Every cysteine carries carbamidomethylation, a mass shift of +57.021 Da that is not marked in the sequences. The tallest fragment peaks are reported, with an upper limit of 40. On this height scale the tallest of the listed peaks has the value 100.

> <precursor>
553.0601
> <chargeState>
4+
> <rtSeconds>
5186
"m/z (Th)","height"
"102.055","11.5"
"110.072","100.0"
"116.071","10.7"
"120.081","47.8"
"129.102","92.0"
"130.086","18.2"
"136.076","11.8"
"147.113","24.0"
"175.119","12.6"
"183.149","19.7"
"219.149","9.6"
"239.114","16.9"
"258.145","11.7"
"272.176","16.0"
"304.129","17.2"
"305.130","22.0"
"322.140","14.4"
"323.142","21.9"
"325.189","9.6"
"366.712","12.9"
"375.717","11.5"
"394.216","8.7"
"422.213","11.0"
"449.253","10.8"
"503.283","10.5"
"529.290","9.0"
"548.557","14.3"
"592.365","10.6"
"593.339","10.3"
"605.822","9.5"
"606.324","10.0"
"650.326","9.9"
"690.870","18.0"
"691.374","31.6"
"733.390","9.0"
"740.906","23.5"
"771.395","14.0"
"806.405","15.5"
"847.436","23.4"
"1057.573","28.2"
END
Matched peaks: imm. E at 102.055, imm. H at 110.072, imm. F at 120.081, y1-18 at 129.102, y1-17 at 130.086, y1 at 147.113, b2 at 239.114, y2-18 at 258.145, int PIN at 325.189, y4 at 503.283, y9^2+ at 529.290, precursor-18^4+ at 548.557, y10^2+ at 593.339, y6 at 733.390, y7 at 847.436, y9 at 1057.573
Shortlist:
#1 HTGKPSGIFVKPINMVNLEK | 90%
Chemical formula: C100H165N27O27S; Calculated monoisotopic mass: 2208.2089 Da; Error: +1.1 ppm; Bonds covered: 7 of 19; Taxon: Mus musculus

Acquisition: The specimen is from Mus musculus. Experimental condition: genotype: wild type; material: forebrain; extract: integral membrane fraction (carbonate-extracted); time: adult. The enzyme used for digestion was trypsin.